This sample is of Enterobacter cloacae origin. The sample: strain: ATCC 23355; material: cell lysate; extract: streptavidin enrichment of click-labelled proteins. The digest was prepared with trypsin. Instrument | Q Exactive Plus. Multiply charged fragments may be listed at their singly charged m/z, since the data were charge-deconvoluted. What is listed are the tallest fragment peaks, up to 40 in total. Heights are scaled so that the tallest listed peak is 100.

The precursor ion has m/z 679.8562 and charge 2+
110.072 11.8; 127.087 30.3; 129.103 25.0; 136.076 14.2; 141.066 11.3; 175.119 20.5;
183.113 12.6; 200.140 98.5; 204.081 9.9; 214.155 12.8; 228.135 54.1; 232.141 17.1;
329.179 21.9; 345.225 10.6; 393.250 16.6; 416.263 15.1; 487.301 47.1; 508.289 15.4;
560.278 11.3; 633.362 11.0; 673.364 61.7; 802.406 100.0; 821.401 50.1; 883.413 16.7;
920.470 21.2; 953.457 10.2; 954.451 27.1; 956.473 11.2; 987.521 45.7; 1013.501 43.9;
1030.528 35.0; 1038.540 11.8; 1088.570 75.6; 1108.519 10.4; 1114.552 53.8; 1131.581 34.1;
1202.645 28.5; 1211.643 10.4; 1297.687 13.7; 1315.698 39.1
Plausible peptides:
1. NLTGK[Carbamyl]EADAALGR | 0.90
Mods: carbamylation on K5; Chemical formula: C55H95N19O21; Share of listed intensity explained: 53%; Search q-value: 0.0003; Measured neutral mass: 1357.698 Da
Identified fragments:
  175.119 y1
  200.140 a2
  228.135 b2
  232.141 y2
  329.179 b3
  345.225 y3
  416.263 y4
  487.301 y5
  673.364 y7
  802.406 y8
  956.473 y9-NH3
  1013.501 y10-NH3
  1030.528 y10
  1114.552 y11-NH3
  1131.581 y11